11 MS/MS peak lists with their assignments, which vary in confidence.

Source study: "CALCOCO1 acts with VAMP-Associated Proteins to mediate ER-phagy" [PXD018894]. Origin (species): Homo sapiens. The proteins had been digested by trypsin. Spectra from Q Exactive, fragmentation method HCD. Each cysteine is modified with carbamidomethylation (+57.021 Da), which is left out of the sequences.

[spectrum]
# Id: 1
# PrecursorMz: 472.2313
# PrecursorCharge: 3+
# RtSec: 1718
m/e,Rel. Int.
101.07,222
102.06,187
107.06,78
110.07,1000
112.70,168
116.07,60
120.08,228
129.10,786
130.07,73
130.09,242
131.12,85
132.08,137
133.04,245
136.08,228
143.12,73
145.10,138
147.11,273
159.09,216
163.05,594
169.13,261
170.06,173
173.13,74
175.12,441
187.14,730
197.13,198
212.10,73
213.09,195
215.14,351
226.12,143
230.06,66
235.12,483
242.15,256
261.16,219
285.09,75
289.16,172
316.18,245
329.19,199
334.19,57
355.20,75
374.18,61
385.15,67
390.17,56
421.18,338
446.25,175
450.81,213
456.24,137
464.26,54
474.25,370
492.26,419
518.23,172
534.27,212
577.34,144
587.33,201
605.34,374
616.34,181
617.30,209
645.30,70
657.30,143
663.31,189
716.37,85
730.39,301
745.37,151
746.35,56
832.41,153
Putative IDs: {"HPVSALM[+15.9949]EICNK": 0.99}
Theoretical neutral mass: 1413.6745 Da
Bond coverage: 8 of 11
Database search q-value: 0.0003
Precursor neutral mass: 1413.672 Da
Marked peaks: imm(E) at 102.06; imm(H) at 110.07; y1-H2O at 129.10; y1-NH3 at 130.09; imm(C(cam)) at 133.04; y1 at 147.11; b2 at 235.12; y2 at 261.16; b3-H2O at 316.18; b3 at 334.19; PVSA internal at 355.20; LM[+15.9949]E internal at 390.17; a5 at 464.26; b5-H2O at 474.25; b5 at 492.26; y4 at 534.27; a6 at 577.34; b6-H2O at 587.33; b6 at 605.34; y5-H2O at 645.30; y5 at 663.31; y6-CH4SO at 746.35

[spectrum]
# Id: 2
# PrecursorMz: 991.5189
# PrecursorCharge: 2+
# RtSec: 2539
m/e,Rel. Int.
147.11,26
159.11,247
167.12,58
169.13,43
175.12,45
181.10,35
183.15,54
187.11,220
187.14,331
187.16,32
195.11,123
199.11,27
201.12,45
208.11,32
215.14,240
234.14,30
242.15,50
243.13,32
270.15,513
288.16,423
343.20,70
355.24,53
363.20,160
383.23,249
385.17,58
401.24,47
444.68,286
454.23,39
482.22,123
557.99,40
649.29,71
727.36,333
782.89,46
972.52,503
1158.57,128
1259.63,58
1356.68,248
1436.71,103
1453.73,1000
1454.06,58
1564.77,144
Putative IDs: {"SVTIQPPTGEPLLGNDSTR": 0.99}
Theoretical neutral mass: 1981.0116 Da
Bond coverage: 11 of 18
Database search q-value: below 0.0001
Precursor neutral mass: 1981.023 Da
Marked peaks: a2 at 159.11; PP-CO internal at 167.12; y1 at 175.12; PT-H2O internal at 181.10; b2 at 187.11; TI-CO internal at 187.14; PP internal at 195.11; PT internal at 199.11; VT internal at 201.12; TI internal at 215.14; IQ internal at 242.15; b3-H2O at 270.15; b3 at 288.16; TIQ internal at 343.20; y3 at 363.20; b4-H2O at 383.23; PTGE internal at 385.17; b4 at 401.24; PPTGE internal at 482.22; y6 at 649.29; y14^2 at 727.36; y15-NH3^2 at 782.89; y9 at 972.52; y11 at 1158.57; y12 at 1259.63; y13 at 1356.68; y14-NH3 at 1436.71; y14 at 1453.73; y15-NH3 at 1564.77

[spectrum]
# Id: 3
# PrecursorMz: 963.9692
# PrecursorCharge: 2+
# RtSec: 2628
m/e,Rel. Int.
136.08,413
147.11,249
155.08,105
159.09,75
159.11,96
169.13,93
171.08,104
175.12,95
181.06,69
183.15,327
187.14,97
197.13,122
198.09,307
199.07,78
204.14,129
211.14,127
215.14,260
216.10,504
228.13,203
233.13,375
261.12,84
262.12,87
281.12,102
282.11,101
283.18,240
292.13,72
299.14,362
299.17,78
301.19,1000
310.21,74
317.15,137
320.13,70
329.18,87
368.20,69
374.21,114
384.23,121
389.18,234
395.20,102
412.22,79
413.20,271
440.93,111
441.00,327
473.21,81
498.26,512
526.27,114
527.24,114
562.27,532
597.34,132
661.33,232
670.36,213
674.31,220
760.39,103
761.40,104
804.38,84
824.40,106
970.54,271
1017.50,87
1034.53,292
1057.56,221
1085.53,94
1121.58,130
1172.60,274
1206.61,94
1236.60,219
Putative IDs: {"QSTLNFDSPLYVGGM[+15.9949]PGK": 0.99}
Theoretical neutral mass: 1925.9193 Da
Bond coverage: 11 of 17
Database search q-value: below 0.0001
Precursor neutral mass: 1925.924 Da
Marked peaks: imm(Y) at 136.08; y1 at 147.11; PG internal at 155.08; PL-CO internal at 183.15; TL-CO internal at 187.14; TL-H2O internal at 197.13; b2-H2O at 198.09; b2-NH3 at 199.07; y2 at 204.14; PL internal at 211.14; TL internal at 215.14; b2 at 216.10; LN internal at 228.13; NF internal at 262.12; y3-H2O at 283.18; b3-H2O at 299.14; y3 at 301.19; b3 at 317.15; TLN internal at 329.18; PLY internal at 374.21; y4-CH4SO at 384.23; b4-H2O at 412.22; b4-NH3 at 413.20; b5-H2O at 526.27; b5-NH3 at 527.24; y6 at 562.27; y7-CH4SO at 597.34; y7 at 661.33; b6-NH3 at 674.31; y8 at 824.40; y10-CH4SO at 970.54; y10-NH3 at 1017.50; y10 at 1034.53; b10-H2O at 1085.53; y11 at 1121.58; y12-CH4SO at 1172.60; y12 at 1236.60

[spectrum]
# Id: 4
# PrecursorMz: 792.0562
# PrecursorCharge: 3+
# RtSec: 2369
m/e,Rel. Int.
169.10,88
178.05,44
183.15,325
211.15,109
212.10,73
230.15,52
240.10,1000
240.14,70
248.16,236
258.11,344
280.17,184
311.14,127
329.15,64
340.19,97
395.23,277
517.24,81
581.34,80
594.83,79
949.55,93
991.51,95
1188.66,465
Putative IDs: {"EQAPLEM[+15.9949]SM[+15.9949]HPAASAPLSVFTK": 0.90}
Theoretical neutral mass: 2373.1345 Da
Bond coverage: 7 of 21
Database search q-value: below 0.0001
Precursor neutral mass: 2373.147 Da
Marked peaks: AP internal at 169.10; PL-CO internal at 183.15; PL internal at 211.15; y2-H2O at 230.15; b2-H2O at 240.10; PAA internal at 240.14; y2 at 248.16; b2 at 258.11; b3-H2O at 311.14; b3 at 329.15; PLE internal at 340.19; y3 at 395.23; y5 at 581.34; y12^2 at 594.83; y9 at 949.55; y12 at 1188.66

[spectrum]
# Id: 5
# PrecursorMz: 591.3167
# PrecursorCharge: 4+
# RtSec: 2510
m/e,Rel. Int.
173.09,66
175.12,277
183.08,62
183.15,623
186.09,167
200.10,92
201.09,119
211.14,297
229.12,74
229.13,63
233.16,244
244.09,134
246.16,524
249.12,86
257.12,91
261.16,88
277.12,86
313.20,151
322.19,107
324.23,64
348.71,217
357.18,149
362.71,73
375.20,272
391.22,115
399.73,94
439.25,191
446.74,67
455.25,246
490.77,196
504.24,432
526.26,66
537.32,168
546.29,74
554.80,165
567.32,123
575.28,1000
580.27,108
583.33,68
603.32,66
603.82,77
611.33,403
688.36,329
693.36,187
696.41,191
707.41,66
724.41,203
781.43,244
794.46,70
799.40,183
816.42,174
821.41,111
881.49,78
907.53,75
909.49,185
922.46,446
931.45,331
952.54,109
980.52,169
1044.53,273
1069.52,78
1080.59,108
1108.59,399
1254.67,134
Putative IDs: {"VGRPSNIGQAQPIIDQLAEEAR": 0.99}
Theoretical neutral mass: 2361.2401 Da
Bond coverage: 17 of 21
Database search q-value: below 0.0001
Precursor neutral mass: 2361.238 Da
Marked peaks: AE-CO internal at 173.09; y1 at 175.12; AE-H2O internal at 183.08; PI-CO internal at 183.15; GQ internal at 186.09; QA internal at 200.10; AE internal at 201.09; PI internal at 211.14; ID internal at 229.12; y2-NH3 at 229.13; DQ internal at 244.09; y2 at 246.16; GQA internal at 257.12; b3 at 313.20; PII internal at 324.23; IDQ internal at 357.18; b7^2 at 362.71; y3 at 375.20; b8^2 at 391.22; PIID internal at 439.25; b9-NH3^2 at 446.74; b9^2 at 455.25; b10^2 at 490.77; y4 at 504.24; b11-NH3^2 at 546.29; b11^2 at 554.80; PIIDQ internal at 567.32; y5 at 575.28; a6 at 583.33; b12^2 at 603.32; b12^2 M+1 at 603.82; b6 at 611.33; y6 at 688.36; a7 at 696.41; b14-H2O^2 at 707.41; b7 at 724.41; b8 at 781.43; y7-NH3 at 799.40; y7 at 816.42; a9 at 881.49; b9 at 909.49; y8 at 931.45; a10 at 952.54; b10 at 980.52; y9 at 1044.53; a11 at 1080.59; b11 at 1108.59; y11 at 1254.67

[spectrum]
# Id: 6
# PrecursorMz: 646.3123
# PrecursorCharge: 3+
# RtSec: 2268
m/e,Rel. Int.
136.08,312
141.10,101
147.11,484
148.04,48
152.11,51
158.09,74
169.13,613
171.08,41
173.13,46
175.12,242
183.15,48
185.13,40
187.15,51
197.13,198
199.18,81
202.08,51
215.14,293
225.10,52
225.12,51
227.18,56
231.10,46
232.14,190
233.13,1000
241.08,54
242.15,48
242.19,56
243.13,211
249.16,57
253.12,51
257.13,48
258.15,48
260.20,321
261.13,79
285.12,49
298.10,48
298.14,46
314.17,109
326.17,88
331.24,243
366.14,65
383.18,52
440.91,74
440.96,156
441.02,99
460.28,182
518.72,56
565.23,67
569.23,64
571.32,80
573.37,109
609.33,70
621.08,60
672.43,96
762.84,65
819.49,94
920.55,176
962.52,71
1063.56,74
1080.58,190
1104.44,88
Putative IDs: {"M[+15.9949]IEENSHCTFVIEALK": 0.99}
Theoretical neutral mass: 1935.9070 Da
Bond coverage: 10 of 15
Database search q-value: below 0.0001
Precursor neutral mass: 1935.915 Da
Marked peaks: y1 at 147.11; AL internal at 185.13; b2-CH4SO at 197.13; NS internal at 202.08; IE-CO internal at 215.14; SH internal at 225.10; IE-H2O internal at 225.12; a2 at 233.13; y2-H2O at 242.19; IE internal at 243.13; y2 at 260.20; b2 at 261.13; IEA internal at 314.17; b3-CH4SO at 326.17; y3 at 331.24; y4 at 460.28; y5 at 573.37; y10^2 at 609.33; y6 at 672.43; y8 at 920.55; y9-NH3 at 1063.56; y9 at 1080.58

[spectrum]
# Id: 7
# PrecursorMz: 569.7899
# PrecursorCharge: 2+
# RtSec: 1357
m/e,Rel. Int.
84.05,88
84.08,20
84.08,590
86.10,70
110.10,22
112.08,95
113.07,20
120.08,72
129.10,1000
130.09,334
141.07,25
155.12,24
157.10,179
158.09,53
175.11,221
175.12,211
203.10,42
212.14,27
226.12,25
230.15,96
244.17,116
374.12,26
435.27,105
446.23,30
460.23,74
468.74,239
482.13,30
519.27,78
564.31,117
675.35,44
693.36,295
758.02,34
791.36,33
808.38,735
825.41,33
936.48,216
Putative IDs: {"TTKDEEFIR": 0.99}
Theoretical neutral mass: 1137.5666 Da
Bond coverage: 7 of 8
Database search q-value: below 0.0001
Precursor neutral mass: 1137.565 Da
Marked peaks: imm(E-H2O) at 84.05; imm(K-NH3) at 84.08; imm(L/I) at 86.10; imm(F) at 120.08; y1-NH3 at 158.09; a2 at 175.11; y1 at 175.12; b2 at 203.10; TK-H2O internal at 212.14; TK internal at 230.15; DEE internal at 374.12; y3 at 435.27; b4 at 446.23; y7-NH3^2 at 460.23; y7^2 at 468.74; y8^2 at 519.27; y4 at 564.31; y5-H2O at 675.35; y5 at 693.36; y6-NH3 at 791.36; y6 at 808.38; y7 at 936.48

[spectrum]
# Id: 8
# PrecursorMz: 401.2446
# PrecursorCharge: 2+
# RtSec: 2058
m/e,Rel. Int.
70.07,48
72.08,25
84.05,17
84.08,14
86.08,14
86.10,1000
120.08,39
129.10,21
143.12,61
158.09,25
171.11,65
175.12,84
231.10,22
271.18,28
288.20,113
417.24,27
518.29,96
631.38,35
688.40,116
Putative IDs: {"LGLTEIR": 0.99}
Theoretical neutral mass: 800.4756 Da
Bond coverage: 6 of 6
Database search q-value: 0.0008
Precursor neutral mass: 800.475 Da
Marked peaks: imm(E-H2O) at 84.05; imm(L/I) at 86.10; a2 at 143.12; y1-NH3 at 158.09; b2 at 171.11; y1 at 175.12; TE internal at 231.10; y2-NH3 at 271.18; y2 at 288.20; y3 at 417.24; y4 at 518.29; y5 at 631.38; y6 at 688.40

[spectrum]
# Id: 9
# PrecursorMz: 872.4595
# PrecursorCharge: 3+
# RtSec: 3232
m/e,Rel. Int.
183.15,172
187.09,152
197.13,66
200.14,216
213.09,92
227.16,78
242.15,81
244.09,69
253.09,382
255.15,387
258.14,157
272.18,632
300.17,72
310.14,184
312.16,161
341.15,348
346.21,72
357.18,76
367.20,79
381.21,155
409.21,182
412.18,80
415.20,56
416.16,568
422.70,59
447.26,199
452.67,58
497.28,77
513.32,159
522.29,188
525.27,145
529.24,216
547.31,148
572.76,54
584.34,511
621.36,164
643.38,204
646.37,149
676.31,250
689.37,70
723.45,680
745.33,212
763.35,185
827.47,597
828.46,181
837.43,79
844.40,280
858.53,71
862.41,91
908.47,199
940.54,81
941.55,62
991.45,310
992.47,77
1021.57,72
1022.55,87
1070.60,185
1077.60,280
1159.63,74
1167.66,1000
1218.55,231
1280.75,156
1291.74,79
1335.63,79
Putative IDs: {"DHYIFSVESTGVLPPDVLVSEAIK": 0.99}
Theoretical neutral mass: 2614.3530 Da
Bond coverage: 12 of 23
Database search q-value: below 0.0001
Precursor neutral mass: 2614.357 Da
Marked peaks: PD internal at 213.09; b2 at 253.09; TGV internal at 258.14; PPD internal at 310.14; PDV internal at 312.16; PPDV internal at 409.21; b3 at 416.16; b7-H2O^2 at 422.70; PPDVL internal at 522.29; b4 at 529.24; y5 at 547.31; y11^2 at 584.34; PPDVLV internal at 621.36; b5 at 676.31; b6-H2O at 745.33; b6 at 763.35; b7-H2O at 844.40; y8 at 858.53; b7 at 862.41; b8 at 991.45; y10 at 1070.60; y11 at 1167.66; b11-H2O at 1218.55; y12 at 1280.75; b12 at 1335.63

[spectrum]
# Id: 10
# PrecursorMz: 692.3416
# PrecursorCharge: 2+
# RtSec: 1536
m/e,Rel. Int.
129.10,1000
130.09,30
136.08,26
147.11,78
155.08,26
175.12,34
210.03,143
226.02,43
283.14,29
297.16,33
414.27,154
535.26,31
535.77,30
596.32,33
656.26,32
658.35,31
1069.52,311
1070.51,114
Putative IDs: {"KADGTCNTNFKK": 0.60}
Precursor neutral mass: 1382.669 Da
Marked peaks: y1-H2O at 129.10; y1-NH3 at 130.09; y1 at 147.11; b3-H2O at 297.16; y9^2 at 535.26; y9 at 1069.52

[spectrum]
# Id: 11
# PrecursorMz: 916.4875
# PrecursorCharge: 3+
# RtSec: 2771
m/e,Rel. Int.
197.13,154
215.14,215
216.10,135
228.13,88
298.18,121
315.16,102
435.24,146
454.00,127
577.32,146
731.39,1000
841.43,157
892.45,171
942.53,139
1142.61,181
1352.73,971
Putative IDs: {"LTTTSGVQDELHLPLNSPLPGSELTK": 0.60}
Precursor neutral mass: 2746.441 Da
Marked peaks: b2-H2O at 197.13; b2 at 215.14; VQ internal at 228.13; b3-H2O at 298.18; LNS internal at 315.16; y5 at 577.32; y7 at 731.39; y11 at 1142.61; y13 at 1352.73